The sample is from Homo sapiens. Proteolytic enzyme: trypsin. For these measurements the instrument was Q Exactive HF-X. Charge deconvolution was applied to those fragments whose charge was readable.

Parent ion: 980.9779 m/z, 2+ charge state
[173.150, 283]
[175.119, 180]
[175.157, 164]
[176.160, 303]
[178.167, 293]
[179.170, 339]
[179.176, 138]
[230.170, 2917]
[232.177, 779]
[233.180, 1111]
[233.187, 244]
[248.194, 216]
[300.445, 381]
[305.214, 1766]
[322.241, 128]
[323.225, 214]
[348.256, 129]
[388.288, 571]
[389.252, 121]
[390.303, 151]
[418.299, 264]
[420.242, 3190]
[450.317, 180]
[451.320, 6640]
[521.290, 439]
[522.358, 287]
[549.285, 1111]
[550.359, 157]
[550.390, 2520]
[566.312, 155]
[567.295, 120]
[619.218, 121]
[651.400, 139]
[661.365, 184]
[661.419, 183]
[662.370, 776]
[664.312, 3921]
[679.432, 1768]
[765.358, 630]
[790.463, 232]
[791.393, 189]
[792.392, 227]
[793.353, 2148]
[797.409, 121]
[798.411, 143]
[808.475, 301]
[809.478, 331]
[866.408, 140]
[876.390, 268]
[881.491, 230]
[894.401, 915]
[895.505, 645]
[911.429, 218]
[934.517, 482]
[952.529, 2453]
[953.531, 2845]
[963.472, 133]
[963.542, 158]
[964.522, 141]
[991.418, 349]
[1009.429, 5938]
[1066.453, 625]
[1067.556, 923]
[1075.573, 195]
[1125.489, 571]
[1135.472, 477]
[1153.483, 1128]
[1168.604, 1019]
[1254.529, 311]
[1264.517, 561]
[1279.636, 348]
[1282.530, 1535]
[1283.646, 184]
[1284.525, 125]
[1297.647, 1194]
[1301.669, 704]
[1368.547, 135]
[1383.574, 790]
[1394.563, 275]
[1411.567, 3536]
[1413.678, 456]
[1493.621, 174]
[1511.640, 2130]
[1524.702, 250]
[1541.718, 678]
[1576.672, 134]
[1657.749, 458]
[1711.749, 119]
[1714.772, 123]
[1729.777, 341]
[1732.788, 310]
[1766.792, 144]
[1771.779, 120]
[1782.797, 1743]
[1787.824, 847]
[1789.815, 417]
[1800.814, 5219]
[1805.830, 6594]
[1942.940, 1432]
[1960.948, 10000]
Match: (+304.21)-DEDETDGSEEVK(+304.21)
Match confidence: very high, 99%
Other possibilities: none
Mass error: +0.3 ppm
Matched intensity: 64%
Cleavages seen: 11 of 11
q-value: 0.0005
Organism: Homo sapiens
Precursor neutral mass: 1959.941 Da
Residues the ladder does not order: none
Annotation: 451.320 y1; 550.390 y2; 679.432 y3; 808.475 y4; 895.505 y5; 952.529 y6; 1067.556 y7; 1168.604 y8; 1297.647 y9; 1541.718 y11; 420.242 b1; 549.285 b2; 664.312 b3; 793.353 b4; 894.401 b5; 1009.429 b6; 1066.453 b7; 1153.483 b8; 1282.530 b9; 1411.567 b10; 661.419 y3-H2O; 790.463 y4-H2O; 934.517 y6-H2O; 1279.636 y9-H2O; 1524.702 y11-NH3; 876.390 b5-H2O; 991.418 b6-H2O; 1135.472 b8-H2O; 1264.517 b9-H2O; 521.290 a2; 765.358 a4; 866.408 a5; 1125.489 a8; 1254.529 a9; 1383.574 a10; 1960.948 parent; 305.214 intact tag; 953.531 y6 iso1